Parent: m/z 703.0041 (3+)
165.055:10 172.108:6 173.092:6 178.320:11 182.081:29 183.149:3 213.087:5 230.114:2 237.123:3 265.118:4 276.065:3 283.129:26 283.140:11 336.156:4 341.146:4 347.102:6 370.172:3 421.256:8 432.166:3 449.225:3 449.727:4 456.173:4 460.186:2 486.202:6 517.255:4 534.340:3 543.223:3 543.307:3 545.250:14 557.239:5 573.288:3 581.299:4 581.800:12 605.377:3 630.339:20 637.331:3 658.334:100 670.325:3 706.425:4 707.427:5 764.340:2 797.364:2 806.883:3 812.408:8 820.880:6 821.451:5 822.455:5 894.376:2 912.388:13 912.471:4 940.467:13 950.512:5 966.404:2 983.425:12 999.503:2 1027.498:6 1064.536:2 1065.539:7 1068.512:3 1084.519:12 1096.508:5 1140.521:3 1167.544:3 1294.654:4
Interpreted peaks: 658.334 [b5]; 182.081 [y1]; 283.129 [y2]; 630.339 [a5]; 545.250 [b4]; 940.467 [b8]; 1084.519 [b10]; 283.140 [int PGQ]; 812.408 [b7]; 1027.498 [b9]; 347.102 [int C[Carbamidomethyl]DA]; 486.202 [int PLC[Carbamidomethyl]D]; 173.092 [int AT]; 820.880 [b15^2]; 557.239 [int PLC[Carbamidomethyl]DA]; 336.156 [y3-18]; 265.118 [y2-18]; 517.255 [a4]; 912.471 [a8]; 1294.654 [b12]; 370.172 [int PGQS]; 670.325 [int PLC[Carbamidomethyl]DAL]; 1167.544 [y11]; 432.166 [b3]; 543.307 [int RC[Carbamidomethyl]LL]; 276.065 [int C[Carbamidomethyl]D]; 460.186 [int LC[Carbamidomethyl]DA]; 999.503 [a9]
Peptide: DRC[Carbamidomethyl]LLPGQSGPLC[Carbamidomethyl]DALATY (high)
Chemical formula: C89H143N25O30S2
Precursor error: +1.5 ppm
Bonds covered: 11 of 18
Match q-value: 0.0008
Protein match: IgGFc-binding protein (FCGBP, Q9Y6R7)
Taxon: Homo sapiens
Residues the ladder does not order: D1-C3, P6-G7, P11-L12, C13-A15, L16-A17

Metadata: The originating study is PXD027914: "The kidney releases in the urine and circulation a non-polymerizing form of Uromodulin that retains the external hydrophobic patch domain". In terms of species, the sample is from Homo sapiens. Sample details: method: Orbitrap Fusion Lumos, chymotrypsin digest, EThcD. Digestion: chymotrypsin. Fragment ions were generated by HCD.